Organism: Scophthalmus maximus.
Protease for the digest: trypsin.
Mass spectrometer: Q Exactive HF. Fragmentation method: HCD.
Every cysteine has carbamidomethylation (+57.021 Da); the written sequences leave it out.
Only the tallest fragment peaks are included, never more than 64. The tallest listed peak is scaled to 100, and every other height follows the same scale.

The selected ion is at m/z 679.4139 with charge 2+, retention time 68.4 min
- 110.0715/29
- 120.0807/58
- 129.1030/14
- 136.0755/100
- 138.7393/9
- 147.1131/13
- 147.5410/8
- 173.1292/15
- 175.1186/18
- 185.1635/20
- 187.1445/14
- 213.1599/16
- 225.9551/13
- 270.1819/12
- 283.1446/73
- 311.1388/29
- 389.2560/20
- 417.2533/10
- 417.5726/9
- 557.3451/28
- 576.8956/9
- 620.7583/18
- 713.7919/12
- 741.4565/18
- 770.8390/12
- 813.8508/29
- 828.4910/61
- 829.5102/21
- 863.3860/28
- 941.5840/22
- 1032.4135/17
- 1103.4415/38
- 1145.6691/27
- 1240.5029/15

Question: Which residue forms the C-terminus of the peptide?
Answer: Arginine, written R.

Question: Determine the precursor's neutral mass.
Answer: 1356.813 Da; that is (m/z − 1.00728) times 2.

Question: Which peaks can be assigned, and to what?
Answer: 175.1186 [y1 +R]; 389.2560 [y3 +TI]; 557.3451 [y5 +PA]; 741.4565 [y7 +AI]; 828.4910 [y8 +S]; 941.5840 [y9 +I]; 1145.6691 [y11 +GF]; 213.1599 [b2 +LV]; 270.1819 [b3 +G]; 417.2533 [b4 +F]; 185.1635 [a2]; 120.0807 [immonium F]

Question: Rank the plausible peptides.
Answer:
* LVGFISAIPATIR, high, 99%

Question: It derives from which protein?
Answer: All-trans-retinol 13,14-reductase (SMAX5B_011134, A0A2U9CRQ5), residues 214 to 226 (not unique: other genes encoding it, 1).

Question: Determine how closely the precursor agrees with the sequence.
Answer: Calculated m/z: 679.4137; error: +0.2 ppm.

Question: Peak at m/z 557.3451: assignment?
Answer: For m/z 557.3451, the assignment is y5: the last 5 residues (PATIR), charge 1+.